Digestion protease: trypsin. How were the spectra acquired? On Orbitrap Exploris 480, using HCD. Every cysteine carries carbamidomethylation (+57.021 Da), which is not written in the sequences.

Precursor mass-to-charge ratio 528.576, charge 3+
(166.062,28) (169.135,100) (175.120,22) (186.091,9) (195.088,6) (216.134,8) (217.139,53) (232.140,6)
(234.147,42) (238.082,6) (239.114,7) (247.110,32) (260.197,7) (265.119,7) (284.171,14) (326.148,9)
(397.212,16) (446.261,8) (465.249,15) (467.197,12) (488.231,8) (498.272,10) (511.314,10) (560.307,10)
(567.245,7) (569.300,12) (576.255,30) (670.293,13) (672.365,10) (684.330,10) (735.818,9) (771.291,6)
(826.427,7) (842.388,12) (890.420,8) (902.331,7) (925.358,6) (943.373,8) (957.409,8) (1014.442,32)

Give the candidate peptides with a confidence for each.
  LMSTHGDSADATYSK (99%)

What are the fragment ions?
{"internal-HG": 195.088, "y2-H2O": 216.134, "a2": 217.139, "y2": 234.147, "internal-TH": 239.114, "internal-TY-H2O": 247.110, "internal-TY": 265.119, "internal-STH": 326.148, "y3": 397.212, "y11-H2O(2+)": 567.245, "y5": 569.300, "y11(2+)": 576.255, "y13(2+)": 670.293, "y6": 684.330, "y14(2+)": 735.818, "y8": 842.388, "y9": 957.409, "y10": 1014.442}

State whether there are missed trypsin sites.
Missed sites: 0.